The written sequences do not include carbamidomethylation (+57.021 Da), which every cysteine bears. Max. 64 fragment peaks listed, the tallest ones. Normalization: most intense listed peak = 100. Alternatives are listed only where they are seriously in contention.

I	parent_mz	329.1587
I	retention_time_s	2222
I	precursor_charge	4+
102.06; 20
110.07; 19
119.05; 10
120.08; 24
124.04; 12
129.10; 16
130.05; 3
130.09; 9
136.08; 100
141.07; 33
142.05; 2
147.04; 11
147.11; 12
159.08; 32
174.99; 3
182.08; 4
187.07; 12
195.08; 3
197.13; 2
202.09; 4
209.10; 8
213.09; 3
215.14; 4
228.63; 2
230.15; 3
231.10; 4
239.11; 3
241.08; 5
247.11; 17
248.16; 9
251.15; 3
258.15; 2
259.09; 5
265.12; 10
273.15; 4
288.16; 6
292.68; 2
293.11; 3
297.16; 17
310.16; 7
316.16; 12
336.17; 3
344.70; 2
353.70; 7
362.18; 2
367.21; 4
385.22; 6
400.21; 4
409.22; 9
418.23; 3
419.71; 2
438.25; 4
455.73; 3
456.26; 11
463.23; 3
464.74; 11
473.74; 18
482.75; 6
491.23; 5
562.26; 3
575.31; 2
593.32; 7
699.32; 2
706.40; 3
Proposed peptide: GEYEELHAHTK (confidence 99%)
Mods: none | Elemental formula: C57H84N16O20 | Monoisotopic mass: 1312.6048 Da | Intensity explained: 66% | From protein: Protein Daple (CCDC88C, Q9P219) | Position in protein: 1270-1280 | Taxon: Homo sapiens | Observed mass: 1312.606 Da | Order not fixed by the main ion series: G1-E2
Ions assigned:
102.06  immonium E
110.07  immonium H
129.10  y1-18
130.09  y1-17
136.08  immonium Y
147.11  y1
159.08  a2
187.07  b2
209.10  internal-HA
228.63  y4^2+
230.15  y2-18
231.10  internal-EE-28
239.11  internal-HT
241.08  internal-EE-18
248.16  y2
251.15  internal-LH
259.09  internal-EE
265.12  internal-EY-28
288.16  y5-18^2+
293.11  internal-EY
297.16  y5^2+
344.70  y6-18^2+
353.70  y6^2+
367.21  y3-18
385.22  y3
409.22  y7-18^2+
418.23  y7^2+
438.25  y4-18
456.26  y4
473.74  y8-18^2+
482.75  y8^2+
575.31  y5-18
593.32  y5
706.40  y6

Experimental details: Source organism: Homo sapiens. The sample: material: colorectal tissue, microdissected cells (FFPE); clinical group: adenoma. Protease for the digest: trypsin. MS/MS fragmentation: HCD.